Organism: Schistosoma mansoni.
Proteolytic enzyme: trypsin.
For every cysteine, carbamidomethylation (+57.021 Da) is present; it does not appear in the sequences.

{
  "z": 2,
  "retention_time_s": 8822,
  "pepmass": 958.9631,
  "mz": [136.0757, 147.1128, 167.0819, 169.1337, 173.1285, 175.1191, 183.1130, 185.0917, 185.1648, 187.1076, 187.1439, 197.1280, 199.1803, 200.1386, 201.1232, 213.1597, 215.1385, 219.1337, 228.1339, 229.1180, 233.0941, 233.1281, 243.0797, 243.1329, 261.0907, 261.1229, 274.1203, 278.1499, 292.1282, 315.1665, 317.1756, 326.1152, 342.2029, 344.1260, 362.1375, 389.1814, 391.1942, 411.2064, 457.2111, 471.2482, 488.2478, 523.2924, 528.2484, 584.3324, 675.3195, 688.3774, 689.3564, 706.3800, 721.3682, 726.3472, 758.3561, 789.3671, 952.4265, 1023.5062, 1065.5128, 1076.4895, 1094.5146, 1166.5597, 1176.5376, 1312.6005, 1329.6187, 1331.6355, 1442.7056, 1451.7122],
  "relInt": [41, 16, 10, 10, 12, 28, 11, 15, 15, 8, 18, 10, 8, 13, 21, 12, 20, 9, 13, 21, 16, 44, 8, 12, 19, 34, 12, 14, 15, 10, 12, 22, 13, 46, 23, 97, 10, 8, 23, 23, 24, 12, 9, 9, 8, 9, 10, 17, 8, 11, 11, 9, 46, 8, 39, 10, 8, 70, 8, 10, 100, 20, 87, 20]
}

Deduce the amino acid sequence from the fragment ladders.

With a charge of 2+, the precursor at m/z 958.9631 amounts to 1915.912 Da as a neutral molecule.

Start at 19.018 (water plus a proton) and follow the y series from the C-terminus:
y1 175.1191: +156.1013 = R
y3 391.1942: +216.0751 = a gap that may be D + T, or E + S (this step gives no order)
y4 528.2484: +137.0542 = H
y5 675.3195: +147.0711 = F
y6 789.3671: +114.0476 = N
y7 952.4265: +163.0594 = Y
y8 1065.5128: +113.0863 = L/I
y9 1166.5597: +101.0469 = T
y10 1329.6187: +163.0590 = Y
y11 1442.7056: +113.0869 = L/I
Gap from the last y ion to MH+: 474.21 = a gap, not read here

b series, read from the N-terminus, starting from a proton (1.007):
b2 261.0907: +260.0834 = a gap that may be E + M (this step gives no order)
b3 362.1375: +101.0468 = T

Given the precursor mass, the b ion at 362.1375 and the y ion at 1442.7056 break bonds that are 113.08 apart: L/I

Putting the steps together: [260.0834 Da]TLLYTLYNFH[216.0751 Da]R. This is not a full sequence. Any L could be I.

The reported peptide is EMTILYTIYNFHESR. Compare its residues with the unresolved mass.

260.0834 = EM (calculated 260.083)
216.0751 = ES (calculated 216.075)
The whole peptide comes to 1915.914 Da, against 1915.912 measured.

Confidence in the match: almost certain
Matched peaks:
136.0757: Imm-Y
175.1191: y1
187.1439: internal TI-28
197.1280: internal TI-18
215.1385: internal TI
233.0941: a2
243.0797: b2-18
261.0907: b2
344.1260: b3-18
362.1375: b3
391.1942: y3
457.2111: b4-18
528.2484: y4
675.3195: y5
789.3671: y6
952.4265: y7
1065.5128: y8
1166.5597: y9
1312.6005: y10-17
1329.6187: y10
1442.7056: y11